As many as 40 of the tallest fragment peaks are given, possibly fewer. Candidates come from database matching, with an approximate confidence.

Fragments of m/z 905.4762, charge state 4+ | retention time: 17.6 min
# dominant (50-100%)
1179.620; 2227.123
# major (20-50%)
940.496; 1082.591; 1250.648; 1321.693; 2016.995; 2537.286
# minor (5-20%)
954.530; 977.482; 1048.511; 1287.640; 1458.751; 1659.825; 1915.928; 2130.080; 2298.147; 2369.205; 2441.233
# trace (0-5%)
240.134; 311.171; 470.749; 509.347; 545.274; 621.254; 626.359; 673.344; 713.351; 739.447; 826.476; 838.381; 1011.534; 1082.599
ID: KLQAGQLSQQPAAAPITGAQGGSHAAPAAPAVQNQQR, confident
Modified residues: none; Calculated mass: 3617.8775 Da; Precursor error: -0.5 ppm; Explained intensity: 88%; Cleavages seen: 20 of 36; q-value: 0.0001; Order not fixed by the main ion series: K1-Q6, P11-A13, G18-Q20, G21-S23, P30-V32, N34-R37
Fragment assignments: y4 at 545.274; y5 at 673.344; y8 at 940.496; y8^2 at 470.749; y9 at 1011.534; y10 at 1082.591; y11 at 1179.620; y12 at 1250.648; y13 at 1321.693; y14 at 1458.751; y17 at 1659.825; y20 at 1915.928; y21 at 2016.995; y22 at 2130.080; y23 at 2227.123; y24 at 2298.147; b6 at 626.359; b7 at 739.447; b8 at 826.476; b9 at 954.530; b10 at 1082.599; b25 at 2369.205; b27 at 2537.286; internal PAA at 240.134; internal PAAA at 311.171

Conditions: Sample: Chlamydomonas reinhardtii. The sample: material: cells, membrane-enriched pellet; treatment: UV-B; time: 16 h; medium: High Salt Medium. Digestion was done with trypsin. Acquisition was done on Q Exactive HF.